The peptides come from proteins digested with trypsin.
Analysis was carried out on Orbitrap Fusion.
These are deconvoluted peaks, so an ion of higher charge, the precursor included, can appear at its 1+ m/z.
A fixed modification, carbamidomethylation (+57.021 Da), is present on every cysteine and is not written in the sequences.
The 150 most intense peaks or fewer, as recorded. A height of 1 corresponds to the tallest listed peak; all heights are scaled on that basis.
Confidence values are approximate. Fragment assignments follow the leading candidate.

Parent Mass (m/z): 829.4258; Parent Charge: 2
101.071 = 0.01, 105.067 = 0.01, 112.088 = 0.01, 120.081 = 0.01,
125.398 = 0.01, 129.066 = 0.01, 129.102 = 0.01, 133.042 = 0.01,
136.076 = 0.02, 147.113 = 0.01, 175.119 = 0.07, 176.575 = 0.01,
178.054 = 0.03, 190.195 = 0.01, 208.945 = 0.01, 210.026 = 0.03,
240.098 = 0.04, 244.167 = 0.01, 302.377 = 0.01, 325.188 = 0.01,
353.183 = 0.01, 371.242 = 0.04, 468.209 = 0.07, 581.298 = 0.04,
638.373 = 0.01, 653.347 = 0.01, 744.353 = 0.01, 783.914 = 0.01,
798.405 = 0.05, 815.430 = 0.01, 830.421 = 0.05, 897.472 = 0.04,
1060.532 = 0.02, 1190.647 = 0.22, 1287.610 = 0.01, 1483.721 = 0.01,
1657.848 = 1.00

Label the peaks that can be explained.
precursor	1657.848
y9	1190.647
b4	468.209
y1	175.119
y6-NH3	798.405
y7-NH3	897.472
y3	371.242
b2	240.098
b5	581.298
Imm-Y	136.076
y8-NH3	1060.532
a3	325.188
b10	1287.610
b3	353.183
b6	744.353
y5-NH3	638.373
y6	815.430
y10 2+	653.347
Imm-C(cam)	133.042
Imm-R-NH3	112.088
b12	1483.721
Imm-Q	101.071

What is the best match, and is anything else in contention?
(pyro)-QQLDLYVCQRPVR
Reliability: almost certain

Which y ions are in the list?
y1, y3, y6, y9 and y10.

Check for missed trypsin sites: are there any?
No, none.

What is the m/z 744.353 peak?
The ion b6 gives the peak at m/z 744.353; it corresponds to the first 6 residues (QQLDLY), charge 1+.